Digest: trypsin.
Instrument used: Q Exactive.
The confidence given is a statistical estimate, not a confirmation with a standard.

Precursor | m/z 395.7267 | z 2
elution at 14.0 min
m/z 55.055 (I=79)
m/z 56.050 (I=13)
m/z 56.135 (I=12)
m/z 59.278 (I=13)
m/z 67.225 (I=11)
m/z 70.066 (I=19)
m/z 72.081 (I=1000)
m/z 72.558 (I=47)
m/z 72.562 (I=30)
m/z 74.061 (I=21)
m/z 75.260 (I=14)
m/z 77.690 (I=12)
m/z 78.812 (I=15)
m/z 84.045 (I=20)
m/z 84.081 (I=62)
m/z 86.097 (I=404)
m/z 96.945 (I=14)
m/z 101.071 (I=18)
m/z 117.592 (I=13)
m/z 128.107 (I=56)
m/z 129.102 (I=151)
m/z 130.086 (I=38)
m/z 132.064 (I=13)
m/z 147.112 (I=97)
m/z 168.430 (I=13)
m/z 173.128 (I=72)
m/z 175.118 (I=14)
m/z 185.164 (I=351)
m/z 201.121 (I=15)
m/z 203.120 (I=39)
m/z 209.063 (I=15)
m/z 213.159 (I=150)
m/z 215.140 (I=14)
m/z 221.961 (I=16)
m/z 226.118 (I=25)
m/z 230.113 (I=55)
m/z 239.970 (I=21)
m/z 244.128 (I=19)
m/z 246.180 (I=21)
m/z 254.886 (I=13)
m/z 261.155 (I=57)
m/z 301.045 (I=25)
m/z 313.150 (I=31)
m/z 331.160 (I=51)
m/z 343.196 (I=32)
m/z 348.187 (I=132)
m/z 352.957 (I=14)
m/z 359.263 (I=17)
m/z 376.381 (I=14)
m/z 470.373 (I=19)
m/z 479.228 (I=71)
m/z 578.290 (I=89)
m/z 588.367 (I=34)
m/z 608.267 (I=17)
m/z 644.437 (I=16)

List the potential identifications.
1. VLVMSNK (confidence 99%)

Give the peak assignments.
72.08 -> immonium V; 86.10 -> immonium L/I; 185.16 -> a2+; 129.10 -> y1-H2O+; 213.16 -> b2+; 348.19 -> y3+; 147.11 -> y1+; 578.29 -> y5+; 479.23 -> y4+; 84.08 -> immonium K-NH3; 261.16 -> y2+; 331.16 -> y3-NH3+; 130.09 -> y1-NH3+; 244.13 -> y2-NH3+